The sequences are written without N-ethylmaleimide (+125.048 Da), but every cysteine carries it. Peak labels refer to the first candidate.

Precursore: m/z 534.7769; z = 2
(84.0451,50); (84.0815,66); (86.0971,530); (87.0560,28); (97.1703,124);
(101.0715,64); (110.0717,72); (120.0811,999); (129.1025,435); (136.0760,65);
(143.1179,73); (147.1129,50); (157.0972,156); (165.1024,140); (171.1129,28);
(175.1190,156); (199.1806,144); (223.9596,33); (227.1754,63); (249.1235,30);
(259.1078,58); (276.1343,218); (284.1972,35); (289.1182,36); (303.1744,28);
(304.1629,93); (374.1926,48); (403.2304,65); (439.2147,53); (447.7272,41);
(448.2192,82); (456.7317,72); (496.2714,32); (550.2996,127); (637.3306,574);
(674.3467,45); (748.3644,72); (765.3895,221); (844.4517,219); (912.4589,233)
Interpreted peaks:
* 84.05 = E-18 immonium
* 101.07 = Q immonium
* 120.08 = F immonium
* 129.10 = a2
* 157.10 = b2
* 175.12 = y1
* 276.13 = int. FQ
* 304.16 = b3
* 374.19 = y6-18^2
* 403.23 = y3
* 447.73 = y7-18^2
* 448.22 = y7-17^2
* 456.73 = y7^2
* 550.30 = y4
* 637.33 = y5
* 748.36 = b7-17
* 765.39 = b7
* 912.46 = y7
Peptide: GVFQSFVER
Assignment confidence: very strong
Mods: none
Calculated monoisotopic mass: 1067.5400 Da
Error: -0.7 ppm
Share of listed intensity explained: 65%
Bonds covered: 7 of 8
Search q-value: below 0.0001
Source protein: Protein strawberry notch (sno, A8JUV0)

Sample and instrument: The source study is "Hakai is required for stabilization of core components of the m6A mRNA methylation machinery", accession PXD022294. Source organism: Drosophila melanogaster. Recorded for this sample: strain: S2R+; material: cells; genotype: control knockdown (lacZ dsRNA). Proteins were subjected to digestion with trypsin. The spectra come from Q Exactive Plus, and fragmentation was by HCD.